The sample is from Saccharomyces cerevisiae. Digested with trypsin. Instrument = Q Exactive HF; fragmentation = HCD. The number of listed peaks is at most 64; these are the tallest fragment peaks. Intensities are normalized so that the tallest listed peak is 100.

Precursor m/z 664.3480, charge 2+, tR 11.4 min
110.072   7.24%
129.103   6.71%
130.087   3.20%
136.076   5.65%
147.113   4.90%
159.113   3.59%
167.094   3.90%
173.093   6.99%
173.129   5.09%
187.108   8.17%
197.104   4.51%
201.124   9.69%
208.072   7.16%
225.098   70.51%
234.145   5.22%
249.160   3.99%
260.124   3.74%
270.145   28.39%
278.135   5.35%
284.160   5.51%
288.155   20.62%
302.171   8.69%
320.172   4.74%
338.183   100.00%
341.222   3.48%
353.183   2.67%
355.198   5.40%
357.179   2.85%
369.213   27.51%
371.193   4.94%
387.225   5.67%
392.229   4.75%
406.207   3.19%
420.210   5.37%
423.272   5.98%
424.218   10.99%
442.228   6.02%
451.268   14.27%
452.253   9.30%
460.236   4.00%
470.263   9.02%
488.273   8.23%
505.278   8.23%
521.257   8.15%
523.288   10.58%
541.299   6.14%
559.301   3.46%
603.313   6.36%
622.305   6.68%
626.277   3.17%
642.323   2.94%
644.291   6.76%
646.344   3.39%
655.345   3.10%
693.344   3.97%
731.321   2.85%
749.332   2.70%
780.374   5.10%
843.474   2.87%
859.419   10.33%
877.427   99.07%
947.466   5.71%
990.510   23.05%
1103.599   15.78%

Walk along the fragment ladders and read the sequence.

The precursor, m/z 664.3480 with charge state 2+, has neutral mass 1326.681 Da.

The y ladder begins at 19.018 (water plus a proton) and is read from the C-terminus:
y1 147.113: +128.095 = K
y2 234.145: +87.032 = S
y(n) 420.210: +186.065 = a gap that may be W, or A + D, or E + G (this step gives no order)
y(n) 521.257: +101.047 = T
y(n) 622.305: +101.048 = T
y(n) 693.344: +71.039 = A
y(n) 780.374: +87.030 = S
y(n) 877.427: +97.053 = P
y(n) 990.510: +113.083 = L/I
y(n) 1103.599: +113.089 = L/I
MH+ minus the last y ion: 224.09 = a gap that may be H + S (this step gives no order)

b-ion ladder, read starting at the N-terminus, from a single proton (1.007):
b2 225.098: +224.091 = a gap that may be H + S (this step gives no order)
b3 338.183: +113.085 = L/I
b4 451.268: +113.085 = L/I

These singly charged ions give only part of the sequence: (224.091 Da)LLPSATT(186.065 Da)SK. Leu and Ile weigh the same, so both are written L.

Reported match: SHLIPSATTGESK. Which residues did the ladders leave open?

- SH: calculated 224.091, observed 224.091
- GE: calculated 186.064, observed 186.065
The whole peptide comes to 1326.678 Da, against 1326.681 measured.

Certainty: 99%
Peak identities:
110.072: immonium H
129.103: y1-H2O
130.087: y1-NH3
147.113: y1
173.093: internal-AT
197.104: a2
225.098: b2
234.145: y2
260.124: internal-SAT
320.172: b3-H2O
338.183: b3
357.179: internal-PSAT
369.213: internal-IPSA
420.210: y4
423.272: a4
451.268: b4
521.257: y5
622.305: y6
655.345: precursor-H2O 2+
693.344: y7
780.374: y8
859.419: y9-H2O
877.427: y9
990.510: y10
1103.599: y11